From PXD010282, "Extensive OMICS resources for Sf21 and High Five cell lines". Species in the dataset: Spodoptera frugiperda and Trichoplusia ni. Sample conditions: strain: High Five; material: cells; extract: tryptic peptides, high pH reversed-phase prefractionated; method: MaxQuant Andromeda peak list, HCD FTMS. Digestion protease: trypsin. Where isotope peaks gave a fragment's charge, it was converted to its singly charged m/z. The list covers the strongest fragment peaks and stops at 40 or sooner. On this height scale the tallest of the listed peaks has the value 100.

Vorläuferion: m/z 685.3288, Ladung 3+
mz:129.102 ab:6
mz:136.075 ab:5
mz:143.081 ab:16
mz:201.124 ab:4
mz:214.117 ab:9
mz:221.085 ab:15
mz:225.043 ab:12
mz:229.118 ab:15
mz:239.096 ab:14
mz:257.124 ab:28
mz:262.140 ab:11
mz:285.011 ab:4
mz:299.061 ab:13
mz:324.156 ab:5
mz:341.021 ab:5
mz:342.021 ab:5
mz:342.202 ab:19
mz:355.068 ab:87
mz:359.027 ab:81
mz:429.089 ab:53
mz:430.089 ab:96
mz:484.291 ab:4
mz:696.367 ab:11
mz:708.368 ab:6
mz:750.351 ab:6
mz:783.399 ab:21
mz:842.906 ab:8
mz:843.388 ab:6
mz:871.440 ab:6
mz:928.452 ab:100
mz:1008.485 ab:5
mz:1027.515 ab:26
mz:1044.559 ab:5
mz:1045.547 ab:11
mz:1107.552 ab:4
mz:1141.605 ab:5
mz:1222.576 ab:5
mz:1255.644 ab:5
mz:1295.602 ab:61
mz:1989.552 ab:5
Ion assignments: y11 at 1295.602, b2 at 257.124, y7 at 783.399, b1 at 143.081, y6 at 696.367, y13 2+ at 750.351, y1-H2O at 129.102, Y immonium at 136.075, y4 at 484.291
Assignment: (carb)-VNLGQGFPDYHSPDHVTK
How sure: 35%
Measured neutral mass: 2052.965 Da